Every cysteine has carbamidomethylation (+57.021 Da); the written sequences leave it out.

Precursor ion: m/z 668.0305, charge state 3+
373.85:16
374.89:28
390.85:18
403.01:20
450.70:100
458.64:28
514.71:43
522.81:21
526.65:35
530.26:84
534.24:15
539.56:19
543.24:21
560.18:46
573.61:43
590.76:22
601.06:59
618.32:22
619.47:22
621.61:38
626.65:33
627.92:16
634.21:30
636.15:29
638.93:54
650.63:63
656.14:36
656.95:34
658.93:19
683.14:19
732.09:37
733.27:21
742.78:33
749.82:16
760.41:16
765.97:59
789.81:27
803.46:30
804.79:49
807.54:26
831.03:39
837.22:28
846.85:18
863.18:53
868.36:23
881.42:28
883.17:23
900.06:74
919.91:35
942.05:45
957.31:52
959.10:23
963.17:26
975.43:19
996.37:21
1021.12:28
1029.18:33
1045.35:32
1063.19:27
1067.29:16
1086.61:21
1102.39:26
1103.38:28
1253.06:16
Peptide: QLLAHSFTFGPAIETLEK
Probability: 0.90
Molecular formula: C93H144N22O27
Calculated mass: 2001.0571 Da
Intensity explained: 23%
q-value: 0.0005
Neutral mass: 2001.070 Da
Order not fixed by the main ion series: Q1-F9, I13-T15, L16-K18
Peak annotations: y6 = 732.09, y7 = 803.46, y8 = 900.06, y8 2+ = 450.70, y9 = 957.31, b9 = 1045.35, b10 = 1102.39, b12 2+ = 636.15, b15 2+ = 807.54, b13-H2O 2+ = 683.14, y16 2+ or b8-NH3 = 881.42, y6 isotope = 733.27

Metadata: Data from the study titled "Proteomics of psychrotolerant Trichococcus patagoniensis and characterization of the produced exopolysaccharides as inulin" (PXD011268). The origin of the sample is Trichococcus patagoniensis. Sample conditions: strain: DSM 18806T; material: cells; treatment: growth at 30 °C; extract: French press lysate, in-gel tryptic digest; fraction: gel slice a. Digest: trypsin. Recorded with CID fragmentation (instrument: LTQ Orbitrap). Expect fragment mass errors of up to 0.5 m/z.